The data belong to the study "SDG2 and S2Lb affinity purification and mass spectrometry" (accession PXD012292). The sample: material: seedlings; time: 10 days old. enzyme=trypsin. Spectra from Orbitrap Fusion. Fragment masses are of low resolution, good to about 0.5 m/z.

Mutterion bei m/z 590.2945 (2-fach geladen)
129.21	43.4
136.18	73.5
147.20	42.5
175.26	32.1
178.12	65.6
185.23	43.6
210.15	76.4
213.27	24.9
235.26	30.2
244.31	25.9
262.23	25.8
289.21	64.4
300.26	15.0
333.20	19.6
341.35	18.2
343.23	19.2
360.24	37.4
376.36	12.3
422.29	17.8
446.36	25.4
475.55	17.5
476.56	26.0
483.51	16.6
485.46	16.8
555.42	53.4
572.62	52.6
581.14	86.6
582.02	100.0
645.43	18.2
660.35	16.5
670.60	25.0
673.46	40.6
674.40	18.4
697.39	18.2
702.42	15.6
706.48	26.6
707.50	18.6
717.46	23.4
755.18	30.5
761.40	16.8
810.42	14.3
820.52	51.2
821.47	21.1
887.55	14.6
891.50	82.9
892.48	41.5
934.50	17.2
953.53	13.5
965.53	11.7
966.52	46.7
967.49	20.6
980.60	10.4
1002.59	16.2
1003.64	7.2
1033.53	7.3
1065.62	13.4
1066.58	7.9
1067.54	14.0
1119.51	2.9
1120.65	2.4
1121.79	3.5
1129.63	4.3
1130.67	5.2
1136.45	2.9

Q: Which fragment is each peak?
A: 147.20 is y1 +K; 262.23 is y2 +D; 333.20 is y3 +A; 446.36 is y4 +L; 673.46 is y6 +IN; 820.52 is y7 +F; 891.50 is y8 +A; 289.21 is b2 +C[+57.0215]Q; 360.24 is b3 +A; 1033.53 is b9; 129.21 is y1-H2O; 1002.59 is y9-NH3; 343.23 is b3-NH3; 717.46 is b6-NH3; 581.14 is prec-H2O++; 674.40 is y6 isotope; 821.47 is y7 isotope; 892.48 is y8 isotope; 1003.64 is y9-NH3 isotope

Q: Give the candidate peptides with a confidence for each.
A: C[+57.0215]QAFINLADK
Confidence: 0.99

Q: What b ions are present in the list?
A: b2, b3 and b9.

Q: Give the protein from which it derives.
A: NDR1/HIN1-like protein 12 (NHL12, Q9SJ54), residues 178 to 187; it is shared, with other genes numbering 1.

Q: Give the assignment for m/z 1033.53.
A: m/z 1033.53: b9, the first 9 residues (CQAFINLAD), charge 1+.

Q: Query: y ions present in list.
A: y1, y2, y3, y4, y6, y7 and y8.